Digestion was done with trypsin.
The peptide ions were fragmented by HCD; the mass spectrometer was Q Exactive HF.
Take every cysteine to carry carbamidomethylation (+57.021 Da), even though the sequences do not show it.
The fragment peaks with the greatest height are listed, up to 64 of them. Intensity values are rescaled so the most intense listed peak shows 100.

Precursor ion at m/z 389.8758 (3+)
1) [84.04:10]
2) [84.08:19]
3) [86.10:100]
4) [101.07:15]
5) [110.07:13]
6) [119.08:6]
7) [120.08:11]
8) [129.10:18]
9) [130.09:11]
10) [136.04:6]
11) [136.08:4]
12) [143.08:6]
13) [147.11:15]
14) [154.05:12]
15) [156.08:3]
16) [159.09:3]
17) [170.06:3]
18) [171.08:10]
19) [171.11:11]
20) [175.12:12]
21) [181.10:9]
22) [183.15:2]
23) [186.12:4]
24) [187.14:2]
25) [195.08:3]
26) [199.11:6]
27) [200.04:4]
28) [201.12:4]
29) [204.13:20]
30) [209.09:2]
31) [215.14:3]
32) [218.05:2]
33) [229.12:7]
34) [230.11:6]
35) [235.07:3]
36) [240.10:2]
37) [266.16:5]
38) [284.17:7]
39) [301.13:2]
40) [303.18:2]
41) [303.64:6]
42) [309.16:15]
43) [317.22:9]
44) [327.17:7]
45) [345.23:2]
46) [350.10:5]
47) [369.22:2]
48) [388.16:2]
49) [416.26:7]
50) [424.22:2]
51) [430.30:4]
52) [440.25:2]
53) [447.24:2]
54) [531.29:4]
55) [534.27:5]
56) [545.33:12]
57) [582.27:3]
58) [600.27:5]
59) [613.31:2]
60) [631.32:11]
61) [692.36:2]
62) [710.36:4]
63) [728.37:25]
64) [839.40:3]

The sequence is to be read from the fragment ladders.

A precursor at m/z 389.8758 with charge 3+ means a neutral mass of 1166.606 Da.

Start at 19.018 (water plus a proton) and follow the y series from the C-terminus:
y1 147.11: +128.09 = K
y2 284.17: +137.06 = H
y3 447.24: +163.07 = Y
y4 534.27: +87.03 = S
y5 631.32: +97.05 = P
y6 728.37: +97.05 = P
What is left from the last y ion to MH+: 439.24 = a gap of unknown composition

What the steps support is [439.24 Da]PPSYHK; they leave the rest open.

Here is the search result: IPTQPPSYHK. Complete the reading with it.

- IPTQ: calculated 439.243, observed 439.24
Its calculated mass is 1166.608 Da, and the precursor gives 1166.606.

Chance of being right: 99%
Peaks accounted for: immonium L/I at 86.10, y6 at 728.37, immonium K-NH3 at 84.08, y1-H2O at 129.10, internal-PTQ-H2O at 309.16, y1 at 147.11, immonium Q at 101.07, immonium H at 110.07, y1-NH3 at 130.09, y5 at 631.32, immonium Q-NH3 at 84.04, internal-PTQ at 327.17, y2 at 284.17, y4 at 534.27, y2-H2O at 266.16, y6-H2O at 710.36, immonium Y at 136.08, y7-NH3 at 839.40, internal-PPSYH at 582.27, y3 at 447.24, internal-PTQP at 424.22, y5-H2O at 613.31, b4 at 440.25, a2 at 183.15, internal-SYH at 388.16